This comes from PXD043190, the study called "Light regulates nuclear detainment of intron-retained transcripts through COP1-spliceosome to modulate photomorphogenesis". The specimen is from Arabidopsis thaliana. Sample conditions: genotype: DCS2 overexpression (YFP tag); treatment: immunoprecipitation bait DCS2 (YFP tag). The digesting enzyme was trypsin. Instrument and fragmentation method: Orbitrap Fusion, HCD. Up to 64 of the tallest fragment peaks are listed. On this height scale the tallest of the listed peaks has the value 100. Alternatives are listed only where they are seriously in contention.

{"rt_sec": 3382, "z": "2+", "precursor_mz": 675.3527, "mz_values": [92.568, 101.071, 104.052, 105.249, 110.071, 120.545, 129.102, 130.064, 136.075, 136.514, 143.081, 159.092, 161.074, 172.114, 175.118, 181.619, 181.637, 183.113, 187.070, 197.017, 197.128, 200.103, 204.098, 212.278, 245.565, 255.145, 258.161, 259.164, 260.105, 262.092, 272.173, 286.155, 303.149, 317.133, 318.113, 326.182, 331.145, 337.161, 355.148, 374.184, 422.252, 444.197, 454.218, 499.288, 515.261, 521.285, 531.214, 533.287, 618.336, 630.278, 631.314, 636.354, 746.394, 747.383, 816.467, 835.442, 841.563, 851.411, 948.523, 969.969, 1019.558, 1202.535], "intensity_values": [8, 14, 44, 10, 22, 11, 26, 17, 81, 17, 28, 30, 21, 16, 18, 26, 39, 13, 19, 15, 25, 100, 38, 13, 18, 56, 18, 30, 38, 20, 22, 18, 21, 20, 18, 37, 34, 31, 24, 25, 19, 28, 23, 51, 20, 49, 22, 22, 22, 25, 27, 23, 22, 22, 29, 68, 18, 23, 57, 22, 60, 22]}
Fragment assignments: 200.103 -> b3+, 835.442 -> y8+, 1019.558 -> y10+, 948.523 -> y9+, 499.288 -> y5+, 104.052 -> immonium M, 260.105 -> int(AGM), 204.098 -> y2+, 331.145 -> b4+, 337.161 -> int(AQH), 143.081 -> b2+, 631.314 -> y13-NH3++, 636.354 -> y6+, 851.411 -> b9+, 747.383 -> y7-NH3+, 110.071 -> immonium H, 303.149 -> a4+, 515.261 -> b6+, 187.070 -> y2-NH3+, 101.071 -> immonium Q
Possible sequences:
#1 AAGMALAQHPVVNA	0.99
Chemical formula: C58H96N18O17S | Monoisotopic mass: 1348.6922 Da | Precursor error: -1.0 ppm | Intensity explained: 42% | Backbone bonds with an ion: 8 of 13 | Peptide ends: one end was not made by the enzyme | Residues the ladder does not order: A7-Q8, P10-V12, N13-A14